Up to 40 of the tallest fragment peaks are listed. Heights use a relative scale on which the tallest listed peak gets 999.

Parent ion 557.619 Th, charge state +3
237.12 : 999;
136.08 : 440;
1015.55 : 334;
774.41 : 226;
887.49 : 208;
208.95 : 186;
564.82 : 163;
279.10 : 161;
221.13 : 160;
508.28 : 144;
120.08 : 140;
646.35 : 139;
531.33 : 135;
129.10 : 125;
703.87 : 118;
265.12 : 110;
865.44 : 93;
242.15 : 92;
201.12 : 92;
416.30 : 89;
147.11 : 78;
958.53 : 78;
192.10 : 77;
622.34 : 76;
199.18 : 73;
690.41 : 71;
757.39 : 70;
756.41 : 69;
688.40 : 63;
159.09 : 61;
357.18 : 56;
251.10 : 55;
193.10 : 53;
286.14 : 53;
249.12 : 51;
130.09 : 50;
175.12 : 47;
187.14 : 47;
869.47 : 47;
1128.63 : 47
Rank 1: TYYDIGALQDDRLK - firm, 99%
Modified residues: none
Molecular formula: C74H115N19O25
Calculated monoisotopic mass: 1669.8312 Da
Intensity explained: 77%
Bond coverage: 11 of 13
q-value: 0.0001
From protein: aconitate hydratase (TGGT1_226730, S7UWQ3)
Location: 175-188
Measured neutral mass: 1669.835 Da
Assignments: a2 237.12, Y immonium 136.08, y9 1015.55, y6 774.41, y7 887.49, y10^2 564.82, int. YD 279.10, y9^2 508.28, y5 646.35, y4 531.33, y1-18 129.10, y12^2 703.87, b2 265.12, int. LQ 242.15, y3 416.30, y1 147.11, y8 958.53, y11^2 622.34, y6-17 757.39, y6-18 756.41, int. LQD 357.18, int. YD-28 251.10, int. DIG 286.14, y1-17 130.09, y10 1128.63

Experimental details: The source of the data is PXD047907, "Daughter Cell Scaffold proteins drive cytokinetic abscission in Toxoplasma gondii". Derived from Toxoplasma gondii GT1. The sample: material: tachyzoites. Digested with trypsin. The data come from Q Exactive.